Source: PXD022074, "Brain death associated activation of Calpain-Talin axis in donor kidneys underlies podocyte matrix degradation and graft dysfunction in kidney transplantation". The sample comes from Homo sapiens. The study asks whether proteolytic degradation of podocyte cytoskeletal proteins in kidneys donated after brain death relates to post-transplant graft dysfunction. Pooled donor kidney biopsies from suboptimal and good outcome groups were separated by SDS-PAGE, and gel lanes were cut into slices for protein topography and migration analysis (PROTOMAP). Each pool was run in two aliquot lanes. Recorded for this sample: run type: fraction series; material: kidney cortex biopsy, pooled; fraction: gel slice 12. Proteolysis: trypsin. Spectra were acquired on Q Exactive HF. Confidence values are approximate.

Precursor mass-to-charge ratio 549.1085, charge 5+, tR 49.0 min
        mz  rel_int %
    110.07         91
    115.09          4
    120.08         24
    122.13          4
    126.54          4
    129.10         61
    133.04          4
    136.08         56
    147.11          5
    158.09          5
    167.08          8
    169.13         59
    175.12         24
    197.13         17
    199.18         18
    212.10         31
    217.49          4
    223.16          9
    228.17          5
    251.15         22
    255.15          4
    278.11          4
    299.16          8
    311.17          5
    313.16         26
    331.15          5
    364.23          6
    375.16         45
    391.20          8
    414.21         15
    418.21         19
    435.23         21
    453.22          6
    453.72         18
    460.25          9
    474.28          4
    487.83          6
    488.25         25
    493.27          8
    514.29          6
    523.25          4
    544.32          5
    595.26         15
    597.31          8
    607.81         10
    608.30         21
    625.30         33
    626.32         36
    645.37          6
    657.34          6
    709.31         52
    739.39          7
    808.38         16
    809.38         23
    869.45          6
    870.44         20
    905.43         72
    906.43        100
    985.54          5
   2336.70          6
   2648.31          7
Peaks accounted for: 175.12 = y1 +R, 544.32 = y5, 645.37 = y6 +T, 985.54 = y9 +PDK, 493.27 = y9++, 607.81 = y11++ +DN, 657.34 = y12++ +V, 228.17 = b2 +VK, 487.83 = b9++, 158.09 = y1-NH3, 120.08 = imm F, 136.08 = imm Y
Possible sequences:
1. VKPIRPIGIFSGYVDNPDKTAANIR [90%]
Modified residues: none | Elemental formula: C124H201N35O35 | Calculated monoisotopic mass: 2740.5024 Da | Share of listed intensity explained: 14% | Backbone bonds with an ion: 8 of 24 | From protein: Acyl-coenzyme A synthetase ACSM2A, mitochondrial (ACSM2A, Q08AH3) | Location: 414-438 | Precursor neutral mass: 2740.506 Da